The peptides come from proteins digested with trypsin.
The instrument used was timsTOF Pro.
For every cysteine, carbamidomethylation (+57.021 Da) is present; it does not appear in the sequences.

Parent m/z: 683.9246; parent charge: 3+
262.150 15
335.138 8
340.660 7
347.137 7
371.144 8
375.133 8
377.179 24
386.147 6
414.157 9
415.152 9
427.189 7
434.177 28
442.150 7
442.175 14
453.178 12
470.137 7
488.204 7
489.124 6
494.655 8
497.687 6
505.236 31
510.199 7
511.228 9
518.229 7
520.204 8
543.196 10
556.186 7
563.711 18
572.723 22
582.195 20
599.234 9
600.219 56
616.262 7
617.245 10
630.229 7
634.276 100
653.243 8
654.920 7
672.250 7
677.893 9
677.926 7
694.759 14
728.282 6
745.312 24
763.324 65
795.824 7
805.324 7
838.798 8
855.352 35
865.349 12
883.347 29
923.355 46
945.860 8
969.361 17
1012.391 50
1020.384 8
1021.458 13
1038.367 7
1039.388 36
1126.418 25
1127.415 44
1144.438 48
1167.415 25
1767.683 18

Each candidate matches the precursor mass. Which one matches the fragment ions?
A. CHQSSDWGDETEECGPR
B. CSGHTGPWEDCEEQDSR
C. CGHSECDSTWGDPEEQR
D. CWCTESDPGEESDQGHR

Best fit: B
b and y ions with a match: 1 for A, 15 for B, 1 for C and 0 for D.

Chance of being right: 0.99
Matched peaks: 262.150 is y2, 377.179 is y3, 414.157 is a4, 442.150 is b4, 442.175 is b8^2, 453.178 is y7-H2O^2, 488.204 is y4-NH3, 497.687 is b9-H2O^2, 505.236 is y4, 543.196 is b5, 600.219 is b6, 616.262 is y5-H2O, 617.245 is y5-NH3, 634.276 is y5, 677.926 is parent-H2O^3, 745.312 is y6-H2O, 763.324 is y6, 855.352 is a8, 865.349 is b8-H2O, 883.347 is b8, 923.355 is y7, 1012.391 is b9, 1038.367 is y8, 1127.415 is b10, 1167.415 is y9